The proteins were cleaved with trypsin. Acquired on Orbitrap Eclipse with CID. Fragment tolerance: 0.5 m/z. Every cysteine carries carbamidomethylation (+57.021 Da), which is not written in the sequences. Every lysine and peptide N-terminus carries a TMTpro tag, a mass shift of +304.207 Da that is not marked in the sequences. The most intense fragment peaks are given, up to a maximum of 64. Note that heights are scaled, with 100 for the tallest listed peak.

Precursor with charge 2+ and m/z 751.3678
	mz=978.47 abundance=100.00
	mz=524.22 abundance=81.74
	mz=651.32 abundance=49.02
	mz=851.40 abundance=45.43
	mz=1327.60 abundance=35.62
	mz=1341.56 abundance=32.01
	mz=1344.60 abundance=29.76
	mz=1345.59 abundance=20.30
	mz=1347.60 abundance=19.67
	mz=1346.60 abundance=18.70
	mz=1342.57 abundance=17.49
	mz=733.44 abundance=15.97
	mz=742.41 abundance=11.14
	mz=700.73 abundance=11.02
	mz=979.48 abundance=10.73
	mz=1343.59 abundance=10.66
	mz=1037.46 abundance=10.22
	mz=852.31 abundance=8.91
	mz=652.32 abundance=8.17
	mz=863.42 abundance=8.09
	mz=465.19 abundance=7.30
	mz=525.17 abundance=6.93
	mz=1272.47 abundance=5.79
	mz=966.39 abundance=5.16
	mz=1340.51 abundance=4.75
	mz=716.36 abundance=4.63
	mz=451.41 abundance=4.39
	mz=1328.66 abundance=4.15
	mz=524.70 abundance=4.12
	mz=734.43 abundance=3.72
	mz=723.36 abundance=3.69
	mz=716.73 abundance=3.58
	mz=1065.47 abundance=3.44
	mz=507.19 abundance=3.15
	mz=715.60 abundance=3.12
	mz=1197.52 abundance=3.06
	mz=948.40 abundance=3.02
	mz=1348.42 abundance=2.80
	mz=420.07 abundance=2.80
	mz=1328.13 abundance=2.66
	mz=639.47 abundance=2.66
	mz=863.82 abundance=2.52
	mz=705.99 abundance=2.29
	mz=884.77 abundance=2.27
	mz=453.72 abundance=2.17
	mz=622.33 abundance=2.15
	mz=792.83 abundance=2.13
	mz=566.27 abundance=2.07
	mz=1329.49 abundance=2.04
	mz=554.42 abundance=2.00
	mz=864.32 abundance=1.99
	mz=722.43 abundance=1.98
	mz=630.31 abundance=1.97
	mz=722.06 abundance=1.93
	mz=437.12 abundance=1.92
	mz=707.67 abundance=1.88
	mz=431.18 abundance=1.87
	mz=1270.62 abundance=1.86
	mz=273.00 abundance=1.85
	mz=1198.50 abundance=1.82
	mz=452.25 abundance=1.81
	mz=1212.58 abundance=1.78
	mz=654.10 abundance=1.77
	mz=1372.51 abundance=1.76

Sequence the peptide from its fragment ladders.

Precursor m/z 751.3678 at 2+ works out to 1500.721 Da neutral mass.

From the C-terminus, the y series, with water plus one proton (19.018) as its origin:
y? 524.22: +505.20 = unidentified residues
y? 851.40: +327.18 = unidentified residues
y? 966.39: +114.99 = D
y? 1037.46: +71.07 = A
Going from the last y ion to the whole peptide (MH+): 464.27 = C(+57.02) with the terminal +304.21

Starting from a proton (1.007), the b series reads from the N-terminus:
b1 465.19: +464.18 = C(+57.02) with the terminal +304.21
b? 651.32: +186.13 = a gap (could be W, or A + D, or E + G, or S + V, in either order)
b? 863.42: +212.10 = a gap (could be D + P, or L/I + V, in either order)
b? 978.47: +115.05 = D
b? 1065.47: +87.00 = S
b? 1212.58: +147.11 = F
b? 1327.60: +115.02 = D
From the final b ion to the whole peptide (MH+ minus water): 156.12 = R

Partial sequence: CAD<gap 212.10>DSFDR.

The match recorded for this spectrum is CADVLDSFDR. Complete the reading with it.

The gap of 212.10 is VL, calculated 212.152.
The peptide's calculated mass is 1500.720 Da.

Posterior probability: 99%
Matched peaks: y3-NH3+ at 420.07 | b1+ at 465.19 | y4-NH3+ at 507.19 | y4+ at 524.22 | y5-NH3+ at 622.33 | b3+ at 651.32 | b3+ 13C at 652.32 | parent-H2O++ at 742.41 | y7+ at 851.40 | y7+ 13C at 852.31 | b5+ at 863.42 | y8-H2O+ at 948.40 | y8+ at 966.39 | b6+ at 978.47 | b6+ 13C at 979.48 | y9+ at 1037.46 | b7+ at 1065.47 | b8+ at 1212.58 | b9+ at 1327.60